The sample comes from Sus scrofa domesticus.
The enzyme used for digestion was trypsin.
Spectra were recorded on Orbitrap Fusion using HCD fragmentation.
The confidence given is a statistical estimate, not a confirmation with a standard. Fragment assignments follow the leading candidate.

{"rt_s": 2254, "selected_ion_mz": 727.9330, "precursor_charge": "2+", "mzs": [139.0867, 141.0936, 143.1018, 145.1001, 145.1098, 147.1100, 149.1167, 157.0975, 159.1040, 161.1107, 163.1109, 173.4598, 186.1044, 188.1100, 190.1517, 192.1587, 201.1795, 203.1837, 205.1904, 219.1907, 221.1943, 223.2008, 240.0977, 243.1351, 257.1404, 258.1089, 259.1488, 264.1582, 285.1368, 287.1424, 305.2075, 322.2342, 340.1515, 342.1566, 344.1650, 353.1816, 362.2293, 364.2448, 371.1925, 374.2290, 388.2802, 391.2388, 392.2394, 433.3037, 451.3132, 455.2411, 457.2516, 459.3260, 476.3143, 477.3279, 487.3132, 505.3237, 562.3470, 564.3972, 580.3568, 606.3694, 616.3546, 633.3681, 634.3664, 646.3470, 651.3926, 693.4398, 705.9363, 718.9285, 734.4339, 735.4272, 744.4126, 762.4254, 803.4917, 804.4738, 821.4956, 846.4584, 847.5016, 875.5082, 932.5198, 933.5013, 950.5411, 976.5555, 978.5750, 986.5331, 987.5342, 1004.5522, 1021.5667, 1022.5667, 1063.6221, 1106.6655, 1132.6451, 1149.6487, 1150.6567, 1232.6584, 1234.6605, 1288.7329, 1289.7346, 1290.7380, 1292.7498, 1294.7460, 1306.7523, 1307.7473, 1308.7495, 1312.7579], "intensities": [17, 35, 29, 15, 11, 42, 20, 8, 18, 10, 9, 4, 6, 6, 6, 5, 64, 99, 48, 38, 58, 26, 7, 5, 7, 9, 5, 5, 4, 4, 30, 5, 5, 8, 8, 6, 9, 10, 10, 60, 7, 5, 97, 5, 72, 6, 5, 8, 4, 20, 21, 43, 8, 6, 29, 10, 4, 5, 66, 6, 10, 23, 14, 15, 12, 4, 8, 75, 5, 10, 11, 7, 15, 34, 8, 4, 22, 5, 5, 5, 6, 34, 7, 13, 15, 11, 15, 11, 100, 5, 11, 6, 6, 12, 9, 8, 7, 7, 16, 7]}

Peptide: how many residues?
Peptide length = 7 residues.

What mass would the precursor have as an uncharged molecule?
1453.851 Da. Working: subtract the proton mass 1.00728 from the m/z, then multiply by 2.

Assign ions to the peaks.
451.3132,y1 +K[iTRAQ8plex]
580.3568,y2 +E
693.4398,y3 +L
821.4956,y4 +Q
950.5411,y5 +E
1063.6221,y6 +I
392.2394,b1 +[iTRAQ8plex]-S
505.3237,b2 +I
634.3664,b3 +E
762.4254,b4 +Q
875.5082,b5 +L
1004.5522,b6 +E
433.3037,y1-H2O
562.3470,y2-H2O
803.4917,y4-H2O
804.4738,y4-NH3
932.5198,y5-H2O
933.5013,y5-NH3
487.3132,b2-H2O
616.3546,b3-H2O
744.4126,b4-H2O
986.5331,b6-H2O
987.5342,b6-NH3
364.2448,a1
477.3279,a2
606.3694,a3
734.4339,a4
976.5555,a6
718.9285,precursor-H2O^2
353.1816,internal IEQ-H2O
371.1925,internal IEQ

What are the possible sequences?
[iTRAQ8plex]-SIEQLEK[iTRAQ8plex]
Conf.: almost certain